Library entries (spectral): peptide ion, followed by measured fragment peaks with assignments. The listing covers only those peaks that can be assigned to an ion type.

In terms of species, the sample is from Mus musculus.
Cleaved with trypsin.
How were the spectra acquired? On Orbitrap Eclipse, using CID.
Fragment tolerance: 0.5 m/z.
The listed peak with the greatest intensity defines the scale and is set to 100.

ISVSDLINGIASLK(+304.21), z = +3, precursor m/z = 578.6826
• 326.38 ... 4 (y3^2)
• 361.68 ... 12 (y4^2)
• 450.27 ... 5 (b9^2)
• 451.37 ... 100 (y1)
• 452.26 ... 6 (y1 13C)
• 503.94 ... 6 (y7^2)
• 506.66 ... 11 (b10^2)
• 542.39 ... 23 (b11^2)
• 560.36 ... 7 (y8^2)
• 564.52 ... 14 (y2)
• 586.03 ... 3 (b12^2)
• 597.36 ... 4 (b6-H2O)
• 615.24 ... 3 (b6)
• 633.37 ... 95 (b13-H2O^2 or y3-H2O)
• 642.49 ... 19 (b13^2)
• 651.52 ... 12 (y3)
• 704.56 ... 2 (y4-H2O)
• 718.01 ... 3 (y11^2)
• 722.69 ... 5 (y4)
• 728.48 ... 7 (b7)
• 767.41 ... 4 (y12^2)
• 842.51 ... 2 (b8)
• 899.46 ... 6 (b9)
• 900.64 ... 2 (b9 13C)
• 994.65 ... 3 (b10-H2O)
• 1012.52 ... 9 (b10)
• 1083.63 ... 7 (b11)
• 1152.66 ... 19 (b12-H2O)
• 1153.56 ... 2 (b12-H2O 13C)
• 1170.51 ... 10 (b12)
• 1171.36 ... 2 (b12 13C)
Confidence: 99%

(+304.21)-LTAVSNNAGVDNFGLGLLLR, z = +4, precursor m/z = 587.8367
• 288.23 ... 9 (y2)
• 401.29 ... 26 (y3)
• 402.11 ... 7 (y3 13C)
• 514.43 ... 19 (y4)
• 519.35 ... 7 (b2)
• 566.98 ... 8 (b9^2)
• 571.51 ... 100 (y5)
• 572.62 ... 43 (y5 13C)
• 616.52 ... 20 (b10^2)
• 637.65 ... 37 (y12^2)
• 672.89 ... 12 (y13^2)
• 684.57 ... 9 (y6)
• 689.45 ... 20 (b4)
• 730.84 ... 13 (b12^2)
• 741.53 ... 41 (y7)
• 742.52 ... 16 (y7 13C)
• 786.96 ... 10 (y15^2)
• 804.68 ... 20 (b13^2)
• 830.38 ... 8 (y16^2)
Confidence: 99%

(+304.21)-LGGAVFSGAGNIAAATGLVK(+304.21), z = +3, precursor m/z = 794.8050
• 451.42 ... 51 (y1)
• 452.43 ... 7 (y1 13C)
• 550.42 ... 38 (y2)
• 551.41 ... 11 (y2 13C)
• 663.55 ... 9 (y3)
• 664.52 ... 4 (y3 13C)
• 675.27 ... 31 (b12^2)
• 710.68 ... 16 (b13^2)
• 720.57 ... 19 (y4)
• 721.61 ... 7 (y4 13C)
• 746.21 ... 25 (b14^2)
• 781.39 ... 14 (b15^2)
• 821.61 ... 10 (y5)
• 822.56 ... 7 (y5 13C)
• 832.00 ... 11 (b16^2 or y15-H2O^2)
• 849.47 ... 4 (b6)
• 850.47 ... 2 (b6 13C)
• 851.81 ... 69 (b17-H2O^2)
• 860.52 ... 5 (b17^2)
• 875.52 ... 2 (y6-NH3)
• 892.57 ... 5 (y6)
• 917.46 ... 80 (b18^2)
• 966.93 ... 100 (b19^2)
• 1034.64 ... 4 (y8)
• 1035.58 ... 2 (y8 13C)
• 1348.69 ... 4 (b12)
• 1349.67 ... 3 (b12 13C)
Confidence: 99%

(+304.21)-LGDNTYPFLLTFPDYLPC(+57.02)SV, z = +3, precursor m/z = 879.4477
• 462.30 ... 32 (y4)
• 463.29 ... 7 (y4 13C)
• 575.38 ... 2 (y5)
• 663.41 ... 13 (b9^2)
• 720.17 ... 26 (b10^2)
• 738.25 ... 3 (y6)
• 761.46 ... 18 (b11-H2O^2)
• 770.40 ... 19 (b11^2)
• 805.41 ... 3 (b5)
• 835.31 ... 100 (b12-H2O^2 or y7-H2O)
• 844.32 ... 11 (b12^2)
• 932.37 ... 3 (y8-H2O)
• 950.43 ... 38 (y8)
• 968.56 ... 22 (b6)
• 969.65 ... 10 (b6 13C)
• 1031.89 ... 18 (b15^2)
• 1079.41 ... 17 (y9-H2O or b16-H2O^2)
• 1088.38 ... 61 (b16^2)
• 1097.50 ... 15 (y9)
• 1098.51 ... 9 (y9 13C)
• 1198.46 ... 7 (y10)
• 1199.46 ... 5 (y10 13C)
• 1207.60 ... 4 (b18-H2O^2)
• 1212.65 ... 2 (b8)
• 1311.52 ... 2 (y11)
• 1438.72 ... 4 (b10)
• 1539.79 ... 3 (b11)
• 1540.84 ... 2 (b11 13C)
• 1686.94 ... 9 (b12)
Confidence: 99%